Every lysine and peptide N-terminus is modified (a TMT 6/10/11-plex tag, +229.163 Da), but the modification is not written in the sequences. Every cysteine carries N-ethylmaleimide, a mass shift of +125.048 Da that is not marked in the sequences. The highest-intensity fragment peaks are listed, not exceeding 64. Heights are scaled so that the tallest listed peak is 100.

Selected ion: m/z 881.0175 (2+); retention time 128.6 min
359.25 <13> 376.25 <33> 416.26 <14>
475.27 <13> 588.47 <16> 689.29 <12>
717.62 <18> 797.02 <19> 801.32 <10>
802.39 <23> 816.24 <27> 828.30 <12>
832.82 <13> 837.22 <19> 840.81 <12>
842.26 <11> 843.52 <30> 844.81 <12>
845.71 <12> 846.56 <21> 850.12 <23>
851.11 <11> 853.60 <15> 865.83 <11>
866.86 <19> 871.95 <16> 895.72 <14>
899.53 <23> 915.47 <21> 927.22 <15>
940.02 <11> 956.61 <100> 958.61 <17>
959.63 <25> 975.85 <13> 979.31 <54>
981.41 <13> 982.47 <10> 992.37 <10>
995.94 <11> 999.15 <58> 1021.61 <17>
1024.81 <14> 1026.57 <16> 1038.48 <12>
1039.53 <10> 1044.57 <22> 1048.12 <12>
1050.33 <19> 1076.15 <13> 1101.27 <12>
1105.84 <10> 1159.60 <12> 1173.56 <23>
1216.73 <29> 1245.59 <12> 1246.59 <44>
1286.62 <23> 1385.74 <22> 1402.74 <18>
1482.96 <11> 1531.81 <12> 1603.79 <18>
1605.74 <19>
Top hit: EWGSLLEELVK
ID confidence: confident, 99%
Mass error: +4.5 ppm
Explained intensity: 29%
Backbone bonds with an ion: 10 of 10
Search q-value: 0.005
Neutral mass: 1760.020 Da
Specificity: one end was not made by the enzyme
Ion assignments:
- b1 or y1-NH3, 359.25
- y1, 376.25
- y2, 475.27
- y3, 588.47
- b4, 689.29
- b5, 802.39
- y5, 846.56
- p-H2O 2+, 871.95
- b6, 915.47
- y6, 959.63
- b7-H2O, 1026.57
- b7, 1044.57
- y8, 1159.60
- b8, 1173.56
- y9, 1216.73
- b9, 1286.62
- b10, 1385.74
- y10, 1402.74

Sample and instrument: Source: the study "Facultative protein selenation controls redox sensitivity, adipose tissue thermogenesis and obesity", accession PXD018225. The sample under study is from Mus musculus. The enzyme used for digestion was trypsin. Precursors were fragmented using CID; instrument: LTQ Orbitrap Velos. Fragment m/z values are accurate only to about 0.5.